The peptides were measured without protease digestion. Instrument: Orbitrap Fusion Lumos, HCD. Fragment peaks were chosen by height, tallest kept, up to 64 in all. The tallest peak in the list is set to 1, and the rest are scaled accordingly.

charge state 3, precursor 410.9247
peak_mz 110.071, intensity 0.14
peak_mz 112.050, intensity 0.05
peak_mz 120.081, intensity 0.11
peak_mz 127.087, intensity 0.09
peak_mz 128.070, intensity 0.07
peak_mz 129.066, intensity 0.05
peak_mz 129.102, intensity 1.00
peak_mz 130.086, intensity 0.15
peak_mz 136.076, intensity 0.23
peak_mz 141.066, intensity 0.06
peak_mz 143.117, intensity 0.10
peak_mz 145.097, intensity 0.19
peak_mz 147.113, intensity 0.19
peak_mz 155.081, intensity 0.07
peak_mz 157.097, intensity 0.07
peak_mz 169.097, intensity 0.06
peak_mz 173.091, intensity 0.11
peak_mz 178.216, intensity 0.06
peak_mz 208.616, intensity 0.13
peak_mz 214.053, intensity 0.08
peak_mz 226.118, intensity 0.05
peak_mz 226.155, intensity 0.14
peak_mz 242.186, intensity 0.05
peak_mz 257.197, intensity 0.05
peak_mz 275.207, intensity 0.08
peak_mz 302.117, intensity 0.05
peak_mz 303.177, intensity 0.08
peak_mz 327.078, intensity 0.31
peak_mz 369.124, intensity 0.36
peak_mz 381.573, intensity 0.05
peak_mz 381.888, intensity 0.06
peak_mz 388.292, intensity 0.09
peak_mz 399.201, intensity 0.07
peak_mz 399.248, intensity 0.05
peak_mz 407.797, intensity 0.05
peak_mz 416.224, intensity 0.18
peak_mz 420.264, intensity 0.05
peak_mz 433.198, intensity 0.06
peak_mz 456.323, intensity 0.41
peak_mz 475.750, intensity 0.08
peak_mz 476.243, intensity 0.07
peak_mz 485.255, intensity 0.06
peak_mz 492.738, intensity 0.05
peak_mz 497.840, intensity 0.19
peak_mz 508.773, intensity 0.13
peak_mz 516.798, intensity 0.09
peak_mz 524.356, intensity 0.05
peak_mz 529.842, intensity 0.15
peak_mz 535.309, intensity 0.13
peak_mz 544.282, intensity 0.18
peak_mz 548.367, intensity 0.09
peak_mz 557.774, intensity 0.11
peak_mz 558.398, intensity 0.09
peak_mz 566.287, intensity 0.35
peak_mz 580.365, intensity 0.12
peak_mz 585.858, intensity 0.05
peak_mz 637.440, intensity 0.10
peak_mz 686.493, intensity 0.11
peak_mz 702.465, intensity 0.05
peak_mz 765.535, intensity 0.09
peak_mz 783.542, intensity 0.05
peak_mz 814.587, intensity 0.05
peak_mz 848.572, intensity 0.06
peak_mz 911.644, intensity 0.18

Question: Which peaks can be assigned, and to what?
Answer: 147.113 y1, 275.207 y2, 388.292 y3, 558.398 y5, 686.493 y6, 814.587 y7, 407.797 y7(2+), 911.644 y8, 456.323 y8(2+), 529.842 y9(2+), 580.365 y10(2+), 173.091 b2, 129.102 y1-H2O, 130.086 y1-NH3, 257.197 y2-H2O, 497.840 y9-CH4SO(2+), 548.367 y10-CH4SO(2+), 155.081 b2-H2O, 302.117 b3-H2O, 145.097 a2, 524.356 int(PKKGI), 637.440 int(PKKGIL)

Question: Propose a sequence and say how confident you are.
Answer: ATM[Oxidation]PKKGILKK
Probability correct: 99%

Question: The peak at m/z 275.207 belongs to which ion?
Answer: That peak, m/z 275.207, is y2: the last 2 residues (KK), charge 1+.

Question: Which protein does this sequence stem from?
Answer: NUAK family SNF1-like kinase 1 (NUAK1, O60285), residues 460 to 470.

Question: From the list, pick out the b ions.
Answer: b2.

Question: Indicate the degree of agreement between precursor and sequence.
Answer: The calculated m/z equals 410.9249; accordingly, the error equals -0.6 ppm.